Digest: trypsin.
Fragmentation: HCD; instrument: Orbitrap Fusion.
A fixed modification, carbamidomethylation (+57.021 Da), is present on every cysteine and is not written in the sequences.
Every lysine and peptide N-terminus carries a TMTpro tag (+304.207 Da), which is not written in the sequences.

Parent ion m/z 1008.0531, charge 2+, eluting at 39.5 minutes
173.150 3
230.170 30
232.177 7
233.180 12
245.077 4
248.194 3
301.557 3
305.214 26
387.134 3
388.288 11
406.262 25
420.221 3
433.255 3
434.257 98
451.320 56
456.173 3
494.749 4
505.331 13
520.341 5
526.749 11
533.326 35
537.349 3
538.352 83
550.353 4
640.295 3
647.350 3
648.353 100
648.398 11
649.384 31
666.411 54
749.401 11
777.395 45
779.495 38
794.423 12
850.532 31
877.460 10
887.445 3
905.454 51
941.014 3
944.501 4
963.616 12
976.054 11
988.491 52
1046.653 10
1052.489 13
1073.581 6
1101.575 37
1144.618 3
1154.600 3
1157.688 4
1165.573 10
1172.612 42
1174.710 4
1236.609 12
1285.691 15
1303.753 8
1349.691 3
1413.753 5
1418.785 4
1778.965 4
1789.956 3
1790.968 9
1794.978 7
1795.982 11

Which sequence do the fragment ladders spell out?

The uncharged mass of the precursor at m/z 1008.0531 (2+) is 2014.092 Da.

From a start of water plus a proton (19.018), the y ions read from the C-terminal end:
y1 451.320: +432.302 = K(+304.21)
y2 538.352: +87.032 = S
y3 666.411: +128.059 = Q
y4 779.495: +113.084 = L/I
y5 850.532: +71.037 = A
y6 963.616: +113.084 = L/I
The whole peptide (MH+) lies 1051.48 above the last y ion, matching a gap of unknown composition

b fragments, read from the N-terminus, starting with one proton (1.007):
b1 434.257: +433.250 = E with the terminal +304.21
b2 533.326: +99.069 = V
b3 648.353: +115.027 = D
b4 777.395: +129.042 = E
b5 905.454: +128.059 = Q
b6 1052.489: +147.035 = M(+15.99)
b7 1165.573: +113.084 = L/I
b8 1236.609: +71.036 = A
b9 1349.691: +113.082 = L/I
What is left from the last b ion to MH+ less water: 647.40 = a gap of unknown composition

Record: peptide EVDEQM[Oxidation]LAIQSK, matched; mass 2014.090 Da, calculated. The ladders do not distinguish L from I.

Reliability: 99%
Labelled peaks:
mz,ion
451.32,y1
538.35,y2
666.41,y3
779.50,y4
850.53,y5
963.62,y6
434.26,b1
533.33,b2
648.35,b3
777.40,b4
905.45,b5
1052.49,b6
1165.57,b7
1236.61,b8
1349.69,b9
520.34,y2-H2O
648.40,y3-H2O
649.38,y3-NH3
1046.65,y7-CH4SO
1174.71,y8-CH4SO
1303.75,y9-CH4SO
1418.79,y10-CH4SO
887.45,b5-H2O
988.49,b6-CH4SO
1101.58,b7-CH4SO
1172.61,b8-CH4SO
1285.69,b9-CH4SO
1413.75,b10-CH4SO
406.26,a1
505.33,a2
749.40,a4
877.46,a5
976.05,prec-CH4SO++
245.08,DE internal
305.21,tag ion